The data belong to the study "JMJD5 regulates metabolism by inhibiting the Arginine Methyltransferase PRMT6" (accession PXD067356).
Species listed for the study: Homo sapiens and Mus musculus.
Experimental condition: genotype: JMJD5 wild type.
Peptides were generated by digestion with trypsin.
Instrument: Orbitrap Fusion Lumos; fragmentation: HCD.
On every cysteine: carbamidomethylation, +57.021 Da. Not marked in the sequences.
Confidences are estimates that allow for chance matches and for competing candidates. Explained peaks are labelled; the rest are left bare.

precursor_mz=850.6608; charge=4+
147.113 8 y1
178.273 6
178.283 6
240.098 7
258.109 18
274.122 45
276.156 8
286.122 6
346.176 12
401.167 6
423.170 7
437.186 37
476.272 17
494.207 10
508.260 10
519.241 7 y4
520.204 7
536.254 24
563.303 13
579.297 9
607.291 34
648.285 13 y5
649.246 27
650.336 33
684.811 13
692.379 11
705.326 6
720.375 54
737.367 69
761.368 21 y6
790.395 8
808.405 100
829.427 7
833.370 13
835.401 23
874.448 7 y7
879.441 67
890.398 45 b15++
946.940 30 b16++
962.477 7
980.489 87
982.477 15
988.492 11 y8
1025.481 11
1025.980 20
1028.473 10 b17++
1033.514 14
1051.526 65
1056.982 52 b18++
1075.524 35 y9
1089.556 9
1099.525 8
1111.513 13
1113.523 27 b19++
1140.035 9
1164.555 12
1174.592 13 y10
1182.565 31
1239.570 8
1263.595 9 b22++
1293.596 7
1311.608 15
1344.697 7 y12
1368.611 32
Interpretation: NRIQTERNDYGSETDLYGLVSNILEEQDK (highly likely, 90%)
Mods: none | Chemical formula: C143H227N41O55 | Calculated monoisotopic mass: 3398.6226 Da | Order taken from the database: N1-D15, E26-D28
Likely co-fragmented peptide: LCYVALDFEQEMATAASSSSLEK, charge 3, m/z 850.73; its peaks: b2 (274.122); y2 (276.156); b3 (437.186); y4 (476.272); b4 (536.254); y5 (563.303); b5 (607.291); y6 (650.336); b6 (720.375); y7 (737.367); y8 (808.405); b7 (835.401); y9 (879.441); y10 (980.489); y11 (1051.526); b9 (1111.513); y12 (1182.565); b10 (1239.570); y13 (1311.608); b11 (1368.611)